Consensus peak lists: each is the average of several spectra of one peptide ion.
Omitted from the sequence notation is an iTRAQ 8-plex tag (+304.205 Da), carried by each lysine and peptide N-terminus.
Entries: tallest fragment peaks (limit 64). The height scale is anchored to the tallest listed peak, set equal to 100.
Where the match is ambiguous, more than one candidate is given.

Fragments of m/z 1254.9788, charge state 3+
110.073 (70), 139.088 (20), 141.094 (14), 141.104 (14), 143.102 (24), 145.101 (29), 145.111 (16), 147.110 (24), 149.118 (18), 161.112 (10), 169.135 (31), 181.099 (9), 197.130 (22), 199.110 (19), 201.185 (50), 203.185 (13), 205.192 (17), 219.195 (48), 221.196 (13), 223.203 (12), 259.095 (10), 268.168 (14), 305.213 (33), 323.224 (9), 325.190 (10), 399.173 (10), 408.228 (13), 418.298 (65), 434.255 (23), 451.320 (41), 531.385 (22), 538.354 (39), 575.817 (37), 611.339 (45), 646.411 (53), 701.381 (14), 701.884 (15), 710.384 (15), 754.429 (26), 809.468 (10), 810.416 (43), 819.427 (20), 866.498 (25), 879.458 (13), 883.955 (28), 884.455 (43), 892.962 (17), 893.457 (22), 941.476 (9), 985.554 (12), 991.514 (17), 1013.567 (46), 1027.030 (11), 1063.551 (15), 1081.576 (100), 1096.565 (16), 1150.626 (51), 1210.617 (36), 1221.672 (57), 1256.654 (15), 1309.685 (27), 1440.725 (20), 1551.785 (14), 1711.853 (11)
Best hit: LIDYGFHAPTMSFPVAGTLMVEPTESESK
Reliability: 99%
Modifications: only the fixed ones | Chemical formula: C156[13C]14H264N38[15N]2O51S2 | Protein match: Glycine dehydrogenase (decarboxylating) (gcvP, P33195) | Species: Escherichia coli | Order not shown by the fragments: P9-T10, M11-S12, V15-L19, P23-E25, S26-E27
Peak annotations:
1081.576: y_7
110.073: imm H
418.298: b_1
1221.672: b_8
646.411: b_3
1150.626: b_7
1013.567: b_6
611.339: b_8++
884.455: b_13-H2O++ M+1
810.416: b_12-H2O++
451.320: y_1
538.354: y_2
575.817: b_7++
1210.617: y_8
305.213: tag ion
169.135: internal-PV-CO
883.955: b_13-H2O++
1309.685: y_9
754.429: y_4
866.498: b_5
531.385: b_2
893.457: b_13++ M+1
197.130: internal-PV
819.427: b_12++
1440.725: y_10
199.110: internal-PT
892.962: b_13++
1096.565: b_18-H2O++
701.884: b_10-H2O++ M+1
710.384: b_10++
1063.551: y_17++
701.381: b_10-H2O++
268.168: internal-PVA
809.468: b_4
325.190: internal-PVAG
941.476: b_14++
181.099: internal-PT-H2O

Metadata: The sample material stems from Escherichia coli. Fragmentation mode: HCD.